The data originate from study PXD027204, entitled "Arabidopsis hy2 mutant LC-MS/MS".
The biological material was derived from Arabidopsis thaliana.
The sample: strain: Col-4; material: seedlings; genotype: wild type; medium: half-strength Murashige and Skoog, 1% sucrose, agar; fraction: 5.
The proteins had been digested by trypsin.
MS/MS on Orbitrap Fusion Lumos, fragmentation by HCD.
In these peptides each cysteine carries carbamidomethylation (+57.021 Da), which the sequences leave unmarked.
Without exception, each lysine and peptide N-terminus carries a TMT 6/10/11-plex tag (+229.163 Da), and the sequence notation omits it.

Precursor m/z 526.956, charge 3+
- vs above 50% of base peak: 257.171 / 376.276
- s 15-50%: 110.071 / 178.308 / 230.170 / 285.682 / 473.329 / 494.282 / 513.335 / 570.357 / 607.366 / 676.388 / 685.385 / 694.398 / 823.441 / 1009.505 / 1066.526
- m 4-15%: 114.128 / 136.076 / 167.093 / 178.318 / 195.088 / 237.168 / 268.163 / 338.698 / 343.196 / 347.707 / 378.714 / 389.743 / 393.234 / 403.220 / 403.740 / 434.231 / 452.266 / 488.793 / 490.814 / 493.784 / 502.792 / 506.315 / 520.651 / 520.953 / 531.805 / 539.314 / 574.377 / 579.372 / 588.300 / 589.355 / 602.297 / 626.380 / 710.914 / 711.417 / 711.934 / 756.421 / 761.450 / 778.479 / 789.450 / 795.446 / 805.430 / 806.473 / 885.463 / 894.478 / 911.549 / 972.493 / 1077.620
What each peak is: {"376.276": "y1", "257.171": "y2 2+", "230.170": "tag ion", "285.682": "y3 2+", "494.282": "b2", "823.441": "b5", "110.071": "Imm-H", "607.366": "b3", "570.357": "y3", "1009.505": "b7", "694.398": "b4", "513.335": "y2", "1066.526": "b8", "685.385": "y4", "676.388": "b4-H2O", "393.234": "b1", "343.196": "y4 2+", "520.953": "precursor-H2O 3+", "378.714": "y5 2+", "756.421": "y5", "894.478": "b6", "805.430": "b5-H2O", "167.093": "GH-CO internal", "972.493": "y7", "195.088": "GH internal", "795.446": "a5", "136.076": "Imm-Y", "579.372": "a3", "602.297": "b9 2+", "885.463": "y6", "434.231": "y6-H2O 2+", "589.355": "b3-H2O"}
Putative peptide: YTISEADGHK, 99%
Modifications: only the fixed ones | Matched intensity: 71% | Bond coverage: 9 of 9 | Protein's organism: Arabidopsis thaliana | Precursor neutral mass: 1577.846 Da